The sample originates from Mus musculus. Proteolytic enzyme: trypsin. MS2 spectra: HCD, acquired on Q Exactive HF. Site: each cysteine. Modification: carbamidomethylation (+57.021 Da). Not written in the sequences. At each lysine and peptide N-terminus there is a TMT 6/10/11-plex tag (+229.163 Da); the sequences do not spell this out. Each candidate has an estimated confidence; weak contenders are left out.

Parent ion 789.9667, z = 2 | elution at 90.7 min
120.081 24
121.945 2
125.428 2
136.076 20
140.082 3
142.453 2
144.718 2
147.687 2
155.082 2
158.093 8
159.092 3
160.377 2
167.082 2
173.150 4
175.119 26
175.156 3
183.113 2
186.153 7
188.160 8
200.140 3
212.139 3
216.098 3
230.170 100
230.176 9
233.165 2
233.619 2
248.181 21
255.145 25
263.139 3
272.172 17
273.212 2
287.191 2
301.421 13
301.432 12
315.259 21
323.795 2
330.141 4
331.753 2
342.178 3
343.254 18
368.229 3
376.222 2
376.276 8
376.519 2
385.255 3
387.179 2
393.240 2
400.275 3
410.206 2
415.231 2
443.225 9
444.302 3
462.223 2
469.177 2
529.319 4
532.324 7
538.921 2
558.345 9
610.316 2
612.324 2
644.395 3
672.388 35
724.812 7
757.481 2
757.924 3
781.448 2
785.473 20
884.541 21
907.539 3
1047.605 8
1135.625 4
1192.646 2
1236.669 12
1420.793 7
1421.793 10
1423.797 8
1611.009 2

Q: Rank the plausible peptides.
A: ITNNIVYFLPR, very strong, 99%

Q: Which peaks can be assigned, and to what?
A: y1 175.119, y2 272.172, y3 385.255, y4 532.324, y7 907.539, y9 1135.625, y10 1236.669, b1 343.254, b2 444.302, b3 558.345, b4 672.388, b5 785.473, b6 884.541, b7 1047.605, y1-NH3 158.093, y2-NH3 255.145, y3-NH3 368.229, a1 315.259, a4 644.395, a5 757.481, prec-NH3 2+ 781.448, int(TN) 216.098, int(VY) 263.139, int(TNN) 330.141, int(NNI) 342.178, int(IVY) 376.222, int(VYF) 410.206, int(TNNI) 443.225, immonium F 120.081, immonium Y 136.076, whole tag 230.170

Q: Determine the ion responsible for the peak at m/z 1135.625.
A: m/z 1135.625 corresponds to y9, i.e. the last 9 residues (NNIVYFLPR), charge 1+.

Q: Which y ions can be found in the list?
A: y1, y2, y3, y4, y7, y9 and y10.

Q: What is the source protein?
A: Trimethylguanosine synthase (Tgs1, Q923W1), residues 789 to 799.